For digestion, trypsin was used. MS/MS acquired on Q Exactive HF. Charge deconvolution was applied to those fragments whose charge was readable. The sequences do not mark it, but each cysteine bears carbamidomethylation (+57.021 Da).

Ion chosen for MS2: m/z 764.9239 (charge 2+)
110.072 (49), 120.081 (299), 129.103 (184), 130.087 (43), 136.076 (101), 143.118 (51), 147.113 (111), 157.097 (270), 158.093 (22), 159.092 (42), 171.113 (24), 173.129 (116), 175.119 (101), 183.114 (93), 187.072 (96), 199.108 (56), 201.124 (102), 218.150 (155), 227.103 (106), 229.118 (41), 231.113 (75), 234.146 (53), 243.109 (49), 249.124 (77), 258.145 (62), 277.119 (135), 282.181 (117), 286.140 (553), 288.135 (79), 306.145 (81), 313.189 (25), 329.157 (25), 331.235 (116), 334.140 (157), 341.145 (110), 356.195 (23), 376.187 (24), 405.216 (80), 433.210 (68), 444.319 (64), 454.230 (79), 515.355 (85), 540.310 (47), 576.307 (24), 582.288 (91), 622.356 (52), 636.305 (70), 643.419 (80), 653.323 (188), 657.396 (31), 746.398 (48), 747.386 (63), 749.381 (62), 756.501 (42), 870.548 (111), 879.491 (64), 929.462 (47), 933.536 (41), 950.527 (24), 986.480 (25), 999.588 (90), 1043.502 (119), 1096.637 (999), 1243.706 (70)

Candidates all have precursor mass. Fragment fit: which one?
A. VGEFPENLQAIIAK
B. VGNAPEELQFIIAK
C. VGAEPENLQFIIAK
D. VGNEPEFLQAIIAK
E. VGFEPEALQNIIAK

Answer: A
b and y ions matched to peaks: 15 for A, 5 for B, 6 for C, 8 for D and 9 for E.

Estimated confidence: 99%
Peaks accounted for:
m/z 120.081: Imm-F
m/z 129.103: a2
m/z 130.087: y1-NH3
m/z 147.113: y1
m/z 157.097: b2
m/z 187.072: int GE
m/z 199.108: int PE-CO
m/z 201.124: y2-NH3
m/z 218.150: y2
m/z 227.103: int PE
m/z 249.124: int EF-CO
m/z 258.145: a3
m/z 277.119: int EF
m/z 286.140: b3
m/z 313.189: int LQA
m/z 331.235: y3
m/z 334.140: int GEF
m/z 341.145: int PEN
m/z 356.195: int NLQ
m/z 405.216: a4
m/z 433.210: b4
m/z 444.319: y4
m/z 454.230: int PENL
m/z 515.355: y5
m/z 540.310: y10-NH3^2
m/z 582.288: int PENLQ
m/z 622.356: y11^2
m/z 643.419: y6
m/z 653.323: int PENLQA
m/z 756.501: y7
m/z 870.548: y8
m/z 999.588: y9
m/z 1096.637: y10
m/z 1243.706: y11